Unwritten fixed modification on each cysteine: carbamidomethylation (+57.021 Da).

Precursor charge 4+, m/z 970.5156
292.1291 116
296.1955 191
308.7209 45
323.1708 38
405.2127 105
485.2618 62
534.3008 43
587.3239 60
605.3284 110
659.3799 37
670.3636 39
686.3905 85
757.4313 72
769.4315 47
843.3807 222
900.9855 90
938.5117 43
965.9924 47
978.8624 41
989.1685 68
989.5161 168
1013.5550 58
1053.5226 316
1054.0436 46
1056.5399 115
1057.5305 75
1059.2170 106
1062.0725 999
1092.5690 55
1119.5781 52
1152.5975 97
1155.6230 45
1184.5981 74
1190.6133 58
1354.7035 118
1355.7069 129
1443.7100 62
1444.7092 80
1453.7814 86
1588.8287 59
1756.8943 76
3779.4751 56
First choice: VTIYQVPLPKDSTGAADPPQPHIVGIQSPDQQAALAR
Match confidence: 90%
Calculated monoisotopic mass: 3878.0327 Da
Precursor error: +0.2 ppm
Matched intensity: 65%
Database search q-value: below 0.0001
Measured neutral mass: 3878.033 Da
Order not fixed by the main ion series: V1-Q5, P7-L8, P9-G14, P19-Q20, P21-I23, G25-I26, P29-D30, Q31-R37
Explained peaks: y20++ 1062.0725; b3-H2O 296.1955; y13 13C 1355.7069; y13 1354.7035; internal YQ 292.1291; y10 1056.5399; b5 605.3284; y31+++ 1059.2170; internal IYQ 405.2127; y17++ 900.9855; y14 1453.7814; b6-H2O 686.3905; b17 1756.8943; y11 1184.5981; y7 757.4313; y29+++ 989.1685; y9++ 485.2618; b5-H2O 587.3239; y19++ 1013.5550; y23++ 1190.6133; y21++ 1119.5781; internal PPQPHI 670.3636; internal PPQ 323.1708

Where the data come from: Organisms in this study: Homo sapiens and Mus musculus. Digest: trypsin. Measured on Q Exactive.